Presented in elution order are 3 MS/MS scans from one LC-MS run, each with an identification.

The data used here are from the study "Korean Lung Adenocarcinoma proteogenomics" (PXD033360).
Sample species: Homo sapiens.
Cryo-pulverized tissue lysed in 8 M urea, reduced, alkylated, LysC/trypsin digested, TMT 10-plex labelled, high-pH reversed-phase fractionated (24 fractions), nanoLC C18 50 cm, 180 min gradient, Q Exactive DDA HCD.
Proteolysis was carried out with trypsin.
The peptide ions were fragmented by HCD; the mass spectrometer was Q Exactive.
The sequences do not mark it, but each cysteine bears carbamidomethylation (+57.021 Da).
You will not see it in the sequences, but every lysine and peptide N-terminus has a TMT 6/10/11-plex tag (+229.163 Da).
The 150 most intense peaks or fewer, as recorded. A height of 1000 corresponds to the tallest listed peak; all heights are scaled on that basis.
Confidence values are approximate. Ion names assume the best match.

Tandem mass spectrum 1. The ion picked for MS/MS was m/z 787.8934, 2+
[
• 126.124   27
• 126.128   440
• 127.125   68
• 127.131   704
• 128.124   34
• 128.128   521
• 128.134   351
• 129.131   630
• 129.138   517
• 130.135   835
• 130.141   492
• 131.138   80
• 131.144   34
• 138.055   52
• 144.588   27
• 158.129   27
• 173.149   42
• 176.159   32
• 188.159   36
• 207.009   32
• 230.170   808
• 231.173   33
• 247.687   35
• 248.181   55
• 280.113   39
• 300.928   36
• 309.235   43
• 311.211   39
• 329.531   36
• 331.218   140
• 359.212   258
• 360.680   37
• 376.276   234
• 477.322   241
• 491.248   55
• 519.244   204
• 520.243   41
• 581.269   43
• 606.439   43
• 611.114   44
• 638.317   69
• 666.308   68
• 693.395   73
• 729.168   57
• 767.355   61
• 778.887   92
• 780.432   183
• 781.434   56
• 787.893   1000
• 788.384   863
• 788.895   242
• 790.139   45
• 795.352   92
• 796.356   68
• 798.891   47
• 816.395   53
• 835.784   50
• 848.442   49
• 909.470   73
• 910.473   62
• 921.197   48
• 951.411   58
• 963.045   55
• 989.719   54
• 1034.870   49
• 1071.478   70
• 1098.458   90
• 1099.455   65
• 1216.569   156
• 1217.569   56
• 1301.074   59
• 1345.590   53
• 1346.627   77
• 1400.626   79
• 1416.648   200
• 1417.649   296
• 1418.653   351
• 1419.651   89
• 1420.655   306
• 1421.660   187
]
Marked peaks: reporter = 126.124, reporter = 126.128, reporter = 127.125, reporter = 127.131, reporter = 128.124, reporter = 128.128, reporter = 128.134, reporter = 129.131, reporter = 129.138, reporter = 130.135, reporter = 130.141, reporter = 131.138, reporter = 131.144, intact tag = 230.170, intact tag iso1 = 231.173, a1 = 331.218, b1 = 359.212, y1 = 376.276, y2 = 477.322, a2 = 491.248, b2 = 519.244, b2 iso1 = 520.243, a3 = 638.317, b3 = 666.308, y4 = 693.395, a4 = 767.355, parent-H2O++ = 778.887, y5 = 780.432, y5 iso1 = 781.434, parent++ = 787.893, b4 = 795.352, b4 iso1 = 796.356, y6 = 909.470, y6 iso1 = 910.473, b6-H2O = 951.411, b7 = 1098.458, b7 iso1 = 1099.455, y8 = 1216.569, y8 iso1 = 1217.569
Candidate sequences:
1. ECFESSETK [very strong, 99%]
Intensity explained: 69% | Protein match: Nesprin-2 (SYNE2, Q8WXH0) | Residues the ladder does not order: S6-E7

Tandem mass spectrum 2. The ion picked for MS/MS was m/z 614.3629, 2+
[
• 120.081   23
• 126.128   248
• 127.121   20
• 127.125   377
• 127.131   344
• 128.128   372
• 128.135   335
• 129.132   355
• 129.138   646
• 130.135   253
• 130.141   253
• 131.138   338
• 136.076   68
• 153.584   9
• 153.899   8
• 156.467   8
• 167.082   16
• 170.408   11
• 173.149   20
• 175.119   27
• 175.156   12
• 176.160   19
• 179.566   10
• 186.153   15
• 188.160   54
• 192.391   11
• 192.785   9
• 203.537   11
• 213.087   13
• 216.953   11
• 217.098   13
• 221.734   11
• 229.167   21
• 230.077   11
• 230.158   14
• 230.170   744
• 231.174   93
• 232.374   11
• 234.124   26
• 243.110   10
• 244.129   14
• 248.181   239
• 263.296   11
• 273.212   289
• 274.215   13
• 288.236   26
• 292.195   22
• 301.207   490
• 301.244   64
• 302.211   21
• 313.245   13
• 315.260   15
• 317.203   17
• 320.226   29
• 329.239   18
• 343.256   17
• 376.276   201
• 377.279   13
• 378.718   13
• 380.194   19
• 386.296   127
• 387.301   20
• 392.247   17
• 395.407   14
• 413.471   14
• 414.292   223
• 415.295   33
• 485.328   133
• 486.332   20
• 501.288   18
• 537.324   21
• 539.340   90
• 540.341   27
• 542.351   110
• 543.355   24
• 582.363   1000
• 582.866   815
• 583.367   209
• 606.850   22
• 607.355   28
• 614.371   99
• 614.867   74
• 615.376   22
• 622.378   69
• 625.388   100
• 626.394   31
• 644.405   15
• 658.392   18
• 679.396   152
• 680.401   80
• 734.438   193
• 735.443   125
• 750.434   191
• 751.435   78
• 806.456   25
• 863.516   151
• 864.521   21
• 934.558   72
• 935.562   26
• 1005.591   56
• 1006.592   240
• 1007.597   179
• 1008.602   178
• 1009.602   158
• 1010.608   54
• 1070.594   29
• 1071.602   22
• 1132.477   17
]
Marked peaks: reporter = 126.128, reporter = 127.121, reporter = 127.125, reporter = 127.131, reporter = 128.128, reporter = 128.135, reporter = 129.132, reporter = 129.138, reporter = 130.135, reporter = 130.141, reporter = 131.138, imm. Y = 136.076, intact tag = 230.170, intact tag iso1 = 231.174, a1 = 273.212, a1 iso1 = 274.215, b1 = 301.207, b1 iso1 = 302.211, y1 = 376.276, y1 iso1 = 377.279, a2 = 386.296, a2 iso1 = 387.301, b2 = 414.292, b2 iso1 = 415.295, b3 = 485.328, b3 iso1 = 486.332, y2 = 539.340, y2 iso1 = 540.341, b4 = 542.351, b4 iso1 = 543.355, parent-CH4SO++ = 582.363, parent-CH4SO++ iso1 = 582.866, parent-CH4SO++ iso2 = 583.367, y3-CH4SO = 622.378, b5-CH4SO = 625.388, b5-CH4SO iso1 = 626.394, y4-CH4SO = 679.396, y4-CH4SO iso1 = 680.401, y5-CH4SO = 750.434, y5-CH4SO iso1 = 751.435, y6-CH4SO = 863.516, y6-CH4SO iso1 = 864.521
Candidate sequences:
1. AIAGM[Oxidation]YK [strong, 90%]
2. ALAM[Oxidation]GYK [very weak, 5%]
Another sequence also explains some of the peaks.
Intensity explained: 78% | Protein match: Protein PRRC1 (PRRC1, Q96M27) | Residues the ladder does not order: none

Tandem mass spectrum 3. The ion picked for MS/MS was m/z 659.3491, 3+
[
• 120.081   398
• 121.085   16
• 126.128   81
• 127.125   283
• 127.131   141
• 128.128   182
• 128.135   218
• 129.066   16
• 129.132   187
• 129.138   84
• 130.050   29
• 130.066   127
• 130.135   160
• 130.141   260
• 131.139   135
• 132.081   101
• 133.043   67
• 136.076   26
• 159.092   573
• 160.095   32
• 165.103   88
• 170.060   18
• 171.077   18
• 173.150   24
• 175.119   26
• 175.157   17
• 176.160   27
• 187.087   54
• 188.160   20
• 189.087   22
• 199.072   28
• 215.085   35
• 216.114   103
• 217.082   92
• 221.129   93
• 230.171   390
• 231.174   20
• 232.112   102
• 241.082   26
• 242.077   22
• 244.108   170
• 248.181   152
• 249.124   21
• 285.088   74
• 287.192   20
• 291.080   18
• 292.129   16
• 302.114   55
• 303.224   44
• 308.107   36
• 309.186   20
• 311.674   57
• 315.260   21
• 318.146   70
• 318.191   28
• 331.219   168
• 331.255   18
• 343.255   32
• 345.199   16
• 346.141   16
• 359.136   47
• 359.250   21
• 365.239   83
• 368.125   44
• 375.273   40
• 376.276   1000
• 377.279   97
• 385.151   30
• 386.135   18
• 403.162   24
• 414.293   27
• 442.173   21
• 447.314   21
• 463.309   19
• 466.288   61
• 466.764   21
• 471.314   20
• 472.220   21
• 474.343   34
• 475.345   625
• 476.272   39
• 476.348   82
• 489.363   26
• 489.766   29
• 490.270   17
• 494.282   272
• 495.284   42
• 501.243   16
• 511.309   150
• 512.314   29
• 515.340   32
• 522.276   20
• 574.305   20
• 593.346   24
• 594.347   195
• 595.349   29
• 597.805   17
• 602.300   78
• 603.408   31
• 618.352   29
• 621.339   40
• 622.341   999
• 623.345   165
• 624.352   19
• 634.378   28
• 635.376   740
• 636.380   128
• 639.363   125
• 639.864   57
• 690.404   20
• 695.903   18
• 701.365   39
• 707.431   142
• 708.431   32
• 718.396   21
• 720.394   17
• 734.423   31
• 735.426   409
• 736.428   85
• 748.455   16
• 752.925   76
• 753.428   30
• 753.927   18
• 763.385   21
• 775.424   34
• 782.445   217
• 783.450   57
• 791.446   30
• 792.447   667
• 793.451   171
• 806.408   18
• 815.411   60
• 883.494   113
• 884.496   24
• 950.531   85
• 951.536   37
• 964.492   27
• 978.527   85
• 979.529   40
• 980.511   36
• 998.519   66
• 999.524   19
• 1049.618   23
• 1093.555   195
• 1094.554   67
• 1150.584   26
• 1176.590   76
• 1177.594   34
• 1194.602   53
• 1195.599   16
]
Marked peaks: imm. F = 120.081, imm. F iso1 = 121.085, reporter = 126.128, reporter = 127.125, reporter = 127.131, reporter = 128.128, reporter = 128.135, reporter = 129.132, reporter = 129.138, reporter = 130.135, reporter = 130.141, reporter = 131.139, imm. C(cam) = 133.043, imm. Y = 136.076, imm. W = 159.092, imm. W iso1 = 160.095, DT-CO internal = 189.087, DT-H2O internal = 199.072, GW-CO internal = 216.114, DT internal = 217.082, TF-CO internal = 221.129, intact tag = 230.171, intact tag iso1 = 231.174, GW internal = 244.108, TF internal = 249.124, YQ internal = 292.129, WD internal = 302.114, a1 = 303.224, FC internal = 308.107, y3++ = 318.191, b1 = 331.219, GWD internal = 359.136, y1-NH3 = 359.250, y1 = 376.276, y1 iso1 = 377.279, WDT-H2O internal = 385.151, WDT internal = 403.162, a2 = 466.288, IGWD internal = 472.220, y2 = 475.345, b2-H2O = 476.272, y2 iso1 = 476.348, b2 = 494.282, b2 iso1 = 495.284, a3 = 594.347, a3 iso1 = 595.349, y3-NH3 = 618.352, b3 = 622.341, b3 iso1 = 623.345, b3 iso2 = 624.352, y3 = 635.376, y3 iso1 = 636.380, a4 = 707.431, a4 iso1 = 708.431, b4-NH3 = 718.396, b4 = 735.426, b4 iso1 = 736.428, b5-NH3 = 775.424, y4 = 782.445, y4 iso1 = 783.450, b5 = 792.447, b5 iso1 = 793.451, y5 = 883.494, y5 iso1 = 884.496, a6 = 950.531, a6 iso1 = 951.536, b6 = 978.527, b6 iso1 = 979.529, y6-H2O = 980.511, y6 = 998.519, y6 iso1 = 999.524, b7 = 1093.555, b7 iso1 = 1094.554, b8-H2O = 1176.590, b8-H2O iso1 = 1177.594, b8 = 1194.602, b8 iso1 = 1195.599
Candidate sequences:
1. TYQIGWDTFCVK [very strong, 99%]
Intensity explained: 80% | Protein match: Collagen alpha-1(XII) chain (COL12A1, Q99715) | Residues the ladder does not order: none